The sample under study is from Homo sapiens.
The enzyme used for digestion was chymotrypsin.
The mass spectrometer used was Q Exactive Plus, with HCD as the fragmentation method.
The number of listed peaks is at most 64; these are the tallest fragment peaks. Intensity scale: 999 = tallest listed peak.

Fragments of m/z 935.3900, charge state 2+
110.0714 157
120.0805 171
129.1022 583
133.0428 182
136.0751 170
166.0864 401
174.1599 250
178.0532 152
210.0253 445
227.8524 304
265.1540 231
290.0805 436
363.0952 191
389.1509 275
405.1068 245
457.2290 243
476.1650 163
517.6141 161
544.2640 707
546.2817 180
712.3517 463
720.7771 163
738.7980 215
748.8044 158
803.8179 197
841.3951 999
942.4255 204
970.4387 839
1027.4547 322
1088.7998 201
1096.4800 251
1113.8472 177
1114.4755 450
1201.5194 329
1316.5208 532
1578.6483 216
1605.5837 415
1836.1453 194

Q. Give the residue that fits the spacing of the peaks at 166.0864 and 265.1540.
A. The two peaks differ by 99.0676; this matches valine (V), residue mass 99.0684.

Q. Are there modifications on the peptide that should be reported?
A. Yep: carbamidomethylation on C13.

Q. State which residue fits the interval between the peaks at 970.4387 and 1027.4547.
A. Subtraction gives 57.0160, which matches the residue mass of glycine (G) (57.0215).

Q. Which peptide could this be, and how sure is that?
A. RWNSPAEEGSSDC[+57.0215]EVF (firm)

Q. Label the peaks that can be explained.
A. 120.0805 is Imm-F | 133.0428 is Imm-C(cam) | 166.0864 is y1 | 265.1540 is y2 | 290.0805 is internal-C[+57.0215]E | 363.0952 is internal-SDC[+57.0215] | 389.1509 is internal-C[+57.0215]EV | 405.1068 is internal-DC[+57.0215]E | 457.2290 is b3 | 544.2640 is b4 | 712.3517 is b6 | 738.7980 is b13++ | 841.3951 is b7 | 970.4387 is b8 | 1027.4547 is b9 | 1096.4800 is b10-H2O | 1114.4755 is b10 | 1201.5194 is b11

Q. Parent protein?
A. Heat shock 70 kDa protein 4 (HSPA4, P34932), residues 405 to 420.

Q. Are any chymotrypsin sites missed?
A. The missed-cleavage count is 1, with no cut after W2.